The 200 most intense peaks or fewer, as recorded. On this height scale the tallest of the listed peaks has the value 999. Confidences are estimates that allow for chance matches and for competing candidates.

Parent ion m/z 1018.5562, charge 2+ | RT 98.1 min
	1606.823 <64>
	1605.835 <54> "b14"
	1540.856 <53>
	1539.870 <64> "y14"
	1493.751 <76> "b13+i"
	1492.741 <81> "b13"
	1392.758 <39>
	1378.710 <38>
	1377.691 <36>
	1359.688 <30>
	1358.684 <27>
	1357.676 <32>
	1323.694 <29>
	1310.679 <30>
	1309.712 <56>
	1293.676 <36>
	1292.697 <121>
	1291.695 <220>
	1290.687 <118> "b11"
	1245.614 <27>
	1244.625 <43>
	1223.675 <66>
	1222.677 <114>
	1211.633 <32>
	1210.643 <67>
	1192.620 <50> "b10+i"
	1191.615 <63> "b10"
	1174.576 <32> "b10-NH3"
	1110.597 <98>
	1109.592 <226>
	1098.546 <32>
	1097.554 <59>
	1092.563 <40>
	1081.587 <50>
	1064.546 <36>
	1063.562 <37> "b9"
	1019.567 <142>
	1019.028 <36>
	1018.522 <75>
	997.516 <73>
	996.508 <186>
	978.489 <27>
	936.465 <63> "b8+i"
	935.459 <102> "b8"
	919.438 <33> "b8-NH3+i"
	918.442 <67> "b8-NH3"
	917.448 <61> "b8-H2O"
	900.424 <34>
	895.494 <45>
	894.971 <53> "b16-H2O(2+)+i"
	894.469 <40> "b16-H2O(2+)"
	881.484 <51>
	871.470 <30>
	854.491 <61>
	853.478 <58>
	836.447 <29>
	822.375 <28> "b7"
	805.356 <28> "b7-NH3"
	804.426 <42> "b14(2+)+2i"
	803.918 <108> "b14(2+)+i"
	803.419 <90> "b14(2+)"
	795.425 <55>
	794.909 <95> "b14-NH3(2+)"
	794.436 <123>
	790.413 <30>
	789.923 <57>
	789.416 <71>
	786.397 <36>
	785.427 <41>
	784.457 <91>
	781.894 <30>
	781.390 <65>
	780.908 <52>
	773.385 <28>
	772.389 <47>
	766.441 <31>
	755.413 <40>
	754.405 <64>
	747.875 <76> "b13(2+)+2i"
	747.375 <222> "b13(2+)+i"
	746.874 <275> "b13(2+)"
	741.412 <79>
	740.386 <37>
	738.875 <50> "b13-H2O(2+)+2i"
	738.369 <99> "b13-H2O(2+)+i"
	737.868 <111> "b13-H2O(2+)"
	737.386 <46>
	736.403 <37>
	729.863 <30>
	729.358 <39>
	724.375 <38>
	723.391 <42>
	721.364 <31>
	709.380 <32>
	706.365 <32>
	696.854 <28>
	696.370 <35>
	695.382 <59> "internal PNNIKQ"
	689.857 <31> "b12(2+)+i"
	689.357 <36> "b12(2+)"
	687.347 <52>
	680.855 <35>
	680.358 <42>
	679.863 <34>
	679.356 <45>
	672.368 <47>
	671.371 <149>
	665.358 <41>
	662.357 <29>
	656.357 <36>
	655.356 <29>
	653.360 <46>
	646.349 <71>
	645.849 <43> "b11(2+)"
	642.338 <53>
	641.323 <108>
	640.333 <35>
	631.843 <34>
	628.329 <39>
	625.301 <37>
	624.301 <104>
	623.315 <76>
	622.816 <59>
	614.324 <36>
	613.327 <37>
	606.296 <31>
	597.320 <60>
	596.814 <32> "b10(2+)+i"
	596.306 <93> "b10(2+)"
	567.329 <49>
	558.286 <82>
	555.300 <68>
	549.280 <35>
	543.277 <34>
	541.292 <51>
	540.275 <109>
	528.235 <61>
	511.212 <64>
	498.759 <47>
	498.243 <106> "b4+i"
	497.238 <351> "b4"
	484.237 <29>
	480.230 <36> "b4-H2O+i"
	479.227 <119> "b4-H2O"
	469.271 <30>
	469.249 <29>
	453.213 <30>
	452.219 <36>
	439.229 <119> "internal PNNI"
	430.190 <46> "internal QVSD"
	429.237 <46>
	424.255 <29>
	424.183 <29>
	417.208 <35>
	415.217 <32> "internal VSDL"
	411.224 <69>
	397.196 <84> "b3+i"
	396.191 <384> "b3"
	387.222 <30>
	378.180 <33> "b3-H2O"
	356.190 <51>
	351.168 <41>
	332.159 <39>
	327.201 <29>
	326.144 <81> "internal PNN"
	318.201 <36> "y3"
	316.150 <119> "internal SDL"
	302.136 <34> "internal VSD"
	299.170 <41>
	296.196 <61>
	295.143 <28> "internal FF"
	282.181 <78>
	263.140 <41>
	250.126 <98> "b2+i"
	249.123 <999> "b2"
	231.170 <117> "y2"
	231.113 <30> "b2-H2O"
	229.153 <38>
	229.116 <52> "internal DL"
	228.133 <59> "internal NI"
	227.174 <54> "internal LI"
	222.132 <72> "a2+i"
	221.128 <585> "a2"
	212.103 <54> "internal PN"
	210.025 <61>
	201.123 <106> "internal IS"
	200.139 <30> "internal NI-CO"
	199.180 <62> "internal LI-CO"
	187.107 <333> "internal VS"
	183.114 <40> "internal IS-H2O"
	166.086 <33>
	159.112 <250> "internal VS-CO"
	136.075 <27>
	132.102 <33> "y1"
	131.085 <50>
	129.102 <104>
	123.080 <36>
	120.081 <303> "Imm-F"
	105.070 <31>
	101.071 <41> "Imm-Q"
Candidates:
1. TFFTPNNIKQVSDLISVL - 99%
PTMs: none
Calculated monoisotopic mass: 2035.0990 Da
Backbone bonds with an ion: 14 of 17
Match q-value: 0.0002
Protein's organism: Homo sapiens
Precursor neutral mass: 2035.098 Da
Order not shown by the fragments: T1-F2, P5-N7

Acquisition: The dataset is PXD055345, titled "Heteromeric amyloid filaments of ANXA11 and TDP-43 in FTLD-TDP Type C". The sample analysed here came from Homo sapiens. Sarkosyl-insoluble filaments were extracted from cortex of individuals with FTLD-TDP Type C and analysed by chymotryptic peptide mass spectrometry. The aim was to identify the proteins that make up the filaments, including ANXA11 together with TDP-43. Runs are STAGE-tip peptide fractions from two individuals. Recorded for this sample: material: prefrontal cortex, sarkosyl-insoluble filament extract; clinical group: FTLD-TDP type C; extract: sarkosyl-insoluble, chymotrypsin digest; fraction: 4. The proteins underwent chymotrypsin digestion. Precursors were fragmented using HCD; instrument: Q Exactive Plus.